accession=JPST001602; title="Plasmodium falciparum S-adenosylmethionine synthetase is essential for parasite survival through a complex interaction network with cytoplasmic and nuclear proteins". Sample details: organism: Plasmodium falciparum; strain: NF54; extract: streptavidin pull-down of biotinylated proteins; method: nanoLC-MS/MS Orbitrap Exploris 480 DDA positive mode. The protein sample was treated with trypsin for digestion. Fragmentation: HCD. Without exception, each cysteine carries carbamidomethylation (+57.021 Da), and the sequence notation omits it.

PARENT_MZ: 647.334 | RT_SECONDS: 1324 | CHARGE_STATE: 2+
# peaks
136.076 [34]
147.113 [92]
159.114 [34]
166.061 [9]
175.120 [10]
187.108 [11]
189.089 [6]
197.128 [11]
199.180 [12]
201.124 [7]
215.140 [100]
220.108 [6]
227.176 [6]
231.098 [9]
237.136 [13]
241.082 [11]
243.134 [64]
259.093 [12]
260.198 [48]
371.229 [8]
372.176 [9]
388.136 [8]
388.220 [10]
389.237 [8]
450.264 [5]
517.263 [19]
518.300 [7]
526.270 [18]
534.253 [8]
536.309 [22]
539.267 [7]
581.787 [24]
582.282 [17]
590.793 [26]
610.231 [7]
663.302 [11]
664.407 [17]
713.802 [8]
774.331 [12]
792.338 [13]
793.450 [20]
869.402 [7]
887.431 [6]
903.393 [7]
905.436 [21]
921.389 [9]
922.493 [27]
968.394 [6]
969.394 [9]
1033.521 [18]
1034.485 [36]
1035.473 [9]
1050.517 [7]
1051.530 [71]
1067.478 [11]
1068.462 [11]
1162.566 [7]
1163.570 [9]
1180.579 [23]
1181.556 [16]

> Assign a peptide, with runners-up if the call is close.
1. LEEEEKFEIK: 0.99

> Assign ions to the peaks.
147.113 = y1 | 260.198 = y2 | 389.237 = y3 | 536.309 = y4 | 664.407 = y5 | 793.450 = y6 | 922.493 = y7 | 1051.530 = y8 | 526.270 = y8(2+) | 1180.579 = y9 | 590.793 = y9(2+) | 243.134 = b2 | 372.176 = b3 | 905.436 = b7 | 1034.485 = b8 | 371.229 = y3-H2O | 518.300 = y4-H2O | 388.220 = y6-H2O(2+) | 1033.521 = y8-H2O | 517.263 = y8-H2O(2+) | 1162.566 = y9-H2O | 581.787 = y9-H2O(2+) | 582.282 = y9-NH3(2+) | 215.140 = a2 | 231.098 = internal EE-CO | 241.082 = internal EE-H2O | 259.093 = internal EE | 388.136 = internal EEE | 1163.570 = y9-H2O iso1

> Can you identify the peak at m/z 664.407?
Ion y5 is the peak at m/z 664.407: the last 5 residues (KFEIK), charge 1+.

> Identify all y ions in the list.
y1, y2, y3, y4, y5, y6, y7, y8 and y9.